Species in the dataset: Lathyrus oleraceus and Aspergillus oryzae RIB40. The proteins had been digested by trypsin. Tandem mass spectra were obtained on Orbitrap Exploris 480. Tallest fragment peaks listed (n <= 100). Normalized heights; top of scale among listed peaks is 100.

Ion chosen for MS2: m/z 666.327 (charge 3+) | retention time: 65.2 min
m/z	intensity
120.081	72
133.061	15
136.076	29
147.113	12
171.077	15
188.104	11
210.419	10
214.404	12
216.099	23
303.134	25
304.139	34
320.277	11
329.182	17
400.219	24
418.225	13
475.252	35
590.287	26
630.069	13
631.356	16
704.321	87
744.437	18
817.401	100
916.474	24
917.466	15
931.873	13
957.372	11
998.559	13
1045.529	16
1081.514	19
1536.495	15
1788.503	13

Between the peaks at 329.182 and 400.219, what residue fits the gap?
The match is alanine (A): gap 71.037, residue mass 71.037.

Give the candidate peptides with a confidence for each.
#1 NTLAFFSGNEVINDGPSSK: 99%

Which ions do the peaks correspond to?
120.08: immonium F
147.11: y1
188.10: a2
216.10: b2
329.18: b3
400.22: b4
418.23: y4
475.25: y5
590.29: y6
704.32: y7
817.40: y8
916.47: y9
1045.53: y10
1081.51: b10

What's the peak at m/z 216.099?
The annotation at m/z 216.099 is b2, which stands for the first 2 residues (NT), charge 1+.

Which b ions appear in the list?
b2, b3, b4 and b10.

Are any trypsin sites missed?
It has none.

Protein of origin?
1,3-beta-glucanosyltransferase (AO090701000389, Q2U8L0, Aspergillus oryzae), residues 151 to 169.